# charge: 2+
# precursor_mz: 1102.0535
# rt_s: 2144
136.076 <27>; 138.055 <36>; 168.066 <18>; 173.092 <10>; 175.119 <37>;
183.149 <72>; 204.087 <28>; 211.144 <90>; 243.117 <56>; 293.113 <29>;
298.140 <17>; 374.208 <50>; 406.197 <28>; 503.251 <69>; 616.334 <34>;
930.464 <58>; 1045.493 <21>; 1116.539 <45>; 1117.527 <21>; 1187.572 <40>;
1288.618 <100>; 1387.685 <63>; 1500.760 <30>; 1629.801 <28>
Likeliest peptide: AEPLYELVTAADFAYSSTVR (0.99)
Share of listed intensity explained: 84%; Bond coverage: 10 of 19; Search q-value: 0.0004; From protein: Complement component C8 beta chain (C8B, A0A3Q2LBD1); Protein's organism: Equus caballus
Fragment matches: imm Y 136.08; a2 173.09; y1 175.12; int(PL-CO) 183.15; int(PL) 211.14; int(YE) 293.11; b3 298.14; int(PLY) 374.21; int(LYE) 406.20; int(EPLY) 503.25; int(PLYEL) 616.33; y8 930.46; y9 1045.49; y10 1116.54; y11 1187.57; y12 1288.62; y13 1387.69; y14 1500.76; y15 1629.80

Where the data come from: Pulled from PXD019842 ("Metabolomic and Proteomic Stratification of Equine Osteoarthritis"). The sample under study is from Equus caballus. Sample details: material: synovial fluid; extract: ProteoMiner depleted. The proteins underwent trypsin digestion. MS/MS acquired on Q Exactive.